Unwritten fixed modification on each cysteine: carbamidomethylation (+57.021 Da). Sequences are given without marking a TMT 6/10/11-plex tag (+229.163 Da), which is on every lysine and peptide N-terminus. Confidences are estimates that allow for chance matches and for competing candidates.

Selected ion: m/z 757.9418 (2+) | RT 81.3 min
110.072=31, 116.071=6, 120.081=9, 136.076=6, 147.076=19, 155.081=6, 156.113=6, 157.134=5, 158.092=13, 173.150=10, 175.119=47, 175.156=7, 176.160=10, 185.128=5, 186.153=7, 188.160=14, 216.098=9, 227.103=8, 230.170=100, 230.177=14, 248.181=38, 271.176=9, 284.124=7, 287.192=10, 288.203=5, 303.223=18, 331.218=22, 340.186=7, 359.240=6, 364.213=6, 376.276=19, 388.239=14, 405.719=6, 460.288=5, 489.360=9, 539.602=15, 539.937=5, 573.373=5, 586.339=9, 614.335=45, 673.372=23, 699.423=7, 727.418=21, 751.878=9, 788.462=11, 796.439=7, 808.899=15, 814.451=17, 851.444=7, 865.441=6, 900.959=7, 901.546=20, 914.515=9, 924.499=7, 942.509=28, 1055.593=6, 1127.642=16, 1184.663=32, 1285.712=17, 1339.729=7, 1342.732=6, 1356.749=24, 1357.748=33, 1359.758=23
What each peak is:
  175.119 y1 +R
  288.203 y2 +L
  359.240 y3 +A
  460.288 y4 +T
  573.373 y5 +L
  788.462 y7 +SQ
  901.546 y8 +L
  1127.642 y10 +PE
  1184.663 y11 +G
  331.218 b1 +T
  388.239 b2 +G
  614.335 b4 +PE
  727.418 b5 +L
  814.451 b6 +S
  942.509 b7 +Q
  1055.593 b8 +L
  158.092 y1-NH3
  271.176 y2-NH3
  796.439 b6-H2O
  924.499 b7-H2O
  303.223 a1
  586.339 a4
  699.423 a5
  914.515 a7
  284.124 int GPE
  340.186 int PEL
  230.170 tag ion
Match: TGPELSQLTALR
Probability correct: 99%
Modified residues: only the fixed ones; Chemical formula: C63[13C]4H116N17[15N]O21; From protein: Serine/threonine-protein kinase LMTK2 (LMTK2, Q8IWU2); Location: 582-593; Species: Homo sapiens; Precursor neutral mass: 1513.869 Da

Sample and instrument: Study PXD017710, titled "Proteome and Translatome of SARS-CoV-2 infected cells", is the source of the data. Derived from Homo sapiens. Sample details: run type: fraction series; material: cells; fraction: 5. The digesting enzyme was trypsin. Note that the data were acquired on Q Exactive HF with HCD fragmentation.